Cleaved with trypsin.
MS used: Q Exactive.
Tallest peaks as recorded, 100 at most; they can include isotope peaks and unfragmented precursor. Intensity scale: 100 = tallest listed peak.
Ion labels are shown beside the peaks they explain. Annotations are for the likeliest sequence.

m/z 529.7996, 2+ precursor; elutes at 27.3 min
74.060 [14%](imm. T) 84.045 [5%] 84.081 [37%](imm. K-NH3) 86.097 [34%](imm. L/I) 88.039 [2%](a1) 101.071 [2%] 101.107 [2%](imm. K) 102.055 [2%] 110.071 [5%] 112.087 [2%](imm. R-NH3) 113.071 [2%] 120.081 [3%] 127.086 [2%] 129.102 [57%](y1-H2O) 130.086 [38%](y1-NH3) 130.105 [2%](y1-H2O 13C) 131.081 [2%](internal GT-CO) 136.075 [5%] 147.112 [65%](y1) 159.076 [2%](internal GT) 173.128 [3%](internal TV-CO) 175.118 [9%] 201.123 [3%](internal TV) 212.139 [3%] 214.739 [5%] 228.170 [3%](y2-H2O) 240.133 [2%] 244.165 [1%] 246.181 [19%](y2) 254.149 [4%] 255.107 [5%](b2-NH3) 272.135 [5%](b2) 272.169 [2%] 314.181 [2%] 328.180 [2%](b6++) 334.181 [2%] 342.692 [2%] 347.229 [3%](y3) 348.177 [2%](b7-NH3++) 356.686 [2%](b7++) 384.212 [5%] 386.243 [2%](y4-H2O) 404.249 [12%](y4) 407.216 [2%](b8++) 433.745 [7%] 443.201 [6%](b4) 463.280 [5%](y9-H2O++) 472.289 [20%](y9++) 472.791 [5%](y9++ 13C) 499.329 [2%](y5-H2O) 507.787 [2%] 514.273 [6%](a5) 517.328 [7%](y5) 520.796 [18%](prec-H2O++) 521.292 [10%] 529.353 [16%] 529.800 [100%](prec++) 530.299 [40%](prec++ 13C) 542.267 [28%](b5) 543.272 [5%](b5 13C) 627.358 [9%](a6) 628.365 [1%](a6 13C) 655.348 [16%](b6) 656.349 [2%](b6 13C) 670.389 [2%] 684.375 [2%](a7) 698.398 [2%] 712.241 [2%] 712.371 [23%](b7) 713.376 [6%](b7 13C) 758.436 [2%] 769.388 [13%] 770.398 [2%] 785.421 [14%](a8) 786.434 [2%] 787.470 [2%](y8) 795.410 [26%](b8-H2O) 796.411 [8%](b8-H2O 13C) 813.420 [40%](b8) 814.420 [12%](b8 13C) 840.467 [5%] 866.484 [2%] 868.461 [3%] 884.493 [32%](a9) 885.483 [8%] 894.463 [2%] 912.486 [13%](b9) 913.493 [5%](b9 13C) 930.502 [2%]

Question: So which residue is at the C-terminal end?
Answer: Lysine, i.e. K.

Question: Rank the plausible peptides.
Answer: DRGNVLGTVK
Match confidence: very high
Alternative assignments: none